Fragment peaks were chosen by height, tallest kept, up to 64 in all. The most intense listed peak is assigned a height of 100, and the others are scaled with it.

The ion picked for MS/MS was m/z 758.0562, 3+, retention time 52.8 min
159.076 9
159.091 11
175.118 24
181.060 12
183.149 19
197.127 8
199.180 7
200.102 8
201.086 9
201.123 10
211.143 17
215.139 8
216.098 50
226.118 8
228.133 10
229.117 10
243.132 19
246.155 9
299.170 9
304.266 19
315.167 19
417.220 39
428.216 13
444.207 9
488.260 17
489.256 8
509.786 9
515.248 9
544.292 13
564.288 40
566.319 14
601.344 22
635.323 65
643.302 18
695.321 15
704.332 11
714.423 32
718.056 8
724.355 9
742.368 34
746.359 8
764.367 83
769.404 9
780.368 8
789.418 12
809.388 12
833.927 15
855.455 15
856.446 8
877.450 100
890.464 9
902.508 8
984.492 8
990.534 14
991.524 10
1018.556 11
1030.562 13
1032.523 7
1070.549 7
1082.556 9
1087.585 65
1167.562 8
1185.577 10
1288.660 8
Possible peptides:
- SQVEAQVLESNPLLEAFGNAR, 99%
Molecular formula: C98H158N28O34 | Calculated monoisotopic mass: 2271.1495 Da | Error: -1.2 ppm | Cleavages seen: 17 of 20 | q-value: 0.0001 | Protein match: Myosin F (TGGT1_278870, S7UZI5) | Residues: 231-251 | Order not fixed by the main ion series: S1-Q2, S10-N11, G18-N19
Matched peaks:
y1 +R 175.118
y2 +A 246.155
y4 +GN 417.220
y5 +F 564.288
y6 +A 635.323
y7 +E 764.367
y8 +L 877.450
y9 +L 990.534
y10 +P 1087.585
y10(2+) 544.292
y12 +SN 1288.660
b2 +SQ 216.098
b3 +V 315.167
b4 +E 444.207
b5 +A 515.248
b6 +Q 643.302
b7 +V 742.368
b8 +L 855.455
b9 +E 984.492
b11 +SN 1185.577
y7-18 746.359
y10-17 1070.549
b7-18 724.355
b11-18 1167.562
int. PL-28 183.149
int. AQ 200.102
int. EA 201.086
int. VE-28 201.123
int. PL 211.143
int. LE-28 215.139
int. QV 228.133
int. VE 229.117
int. LE 243.132
int. AQV 299.170

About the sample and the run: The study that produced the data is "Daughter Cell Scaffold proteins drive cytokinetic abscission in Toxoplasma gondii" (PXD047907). The biological material was derived from Toxoplasma gondii GT1. Digested with trypsin. The peptides were measured on Q Exactive.